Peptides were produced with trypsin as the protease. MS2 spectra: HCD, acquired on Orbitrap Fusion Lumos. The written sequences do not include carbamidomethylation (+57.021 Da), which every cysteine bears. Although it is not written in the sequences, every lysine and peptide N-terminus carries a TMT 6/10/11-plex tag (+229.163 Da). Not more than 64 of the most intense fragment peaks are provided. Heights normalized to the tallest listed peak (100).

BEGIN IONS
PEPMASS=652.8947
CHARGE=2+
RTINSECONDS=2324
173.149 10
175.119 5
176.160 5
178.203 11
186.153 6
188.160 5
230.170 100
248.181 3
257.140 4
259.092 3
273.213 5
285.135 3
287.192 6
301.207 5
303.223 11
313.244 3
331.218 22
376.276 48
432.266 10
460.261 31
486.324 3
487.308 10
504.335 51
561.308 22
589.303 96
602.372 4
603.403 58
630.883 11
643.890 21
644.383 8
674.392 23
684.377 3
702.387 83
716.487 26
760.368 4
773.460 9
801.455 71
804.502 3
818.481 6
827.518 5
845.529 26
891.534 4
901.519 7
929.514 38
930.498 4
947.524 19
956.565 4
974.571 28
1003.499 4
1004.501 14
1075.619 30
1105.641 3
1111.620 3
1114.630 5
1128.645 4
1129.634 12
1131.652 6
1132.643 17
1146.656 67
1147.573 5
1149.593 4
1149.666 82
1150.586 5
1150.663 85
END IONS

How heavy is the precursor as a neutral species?
Using (m/z − 1.00728) × 2, the mass is 1303.775 Da.

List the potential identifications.
TEEIVQK
Conf.: firm, 99%

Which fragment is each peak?
- intact tag, 230.170
- internal-EE, 259.092
- a(1), 303.223
- b(1), 331.218
- y(1), 376.276
- a(2), 432.266
- b(2), 460.261
- y(2)-H2O, 486.324
- y(2)-NH3, 487.308
- y(2), 504.335
- a(3), 561.308
- b(3), 589.303
- y(3), 603.403
- precursor-H2O++, 643.890
- precursor-NH3++, 644.383
- a(4), 674.392
- b(4)-H2O, 684.377
- b(4), 702.387
- y(4), 716.487
- a(5), 773.460
- b(5), 801.455
- y(5)-H2O, 827.518
- y(5), 845.529
- a(6), 901.519
- b(6), 929.514
- y(6)-H2O, 956.565
- y(6), 974.571

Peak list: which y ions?
y1, y2, y3, y4, y5 and y6.

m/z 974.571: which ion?
That's y(6) at m/z 974.571, in other words the last 6 residues (EEIVQK), charge 1+.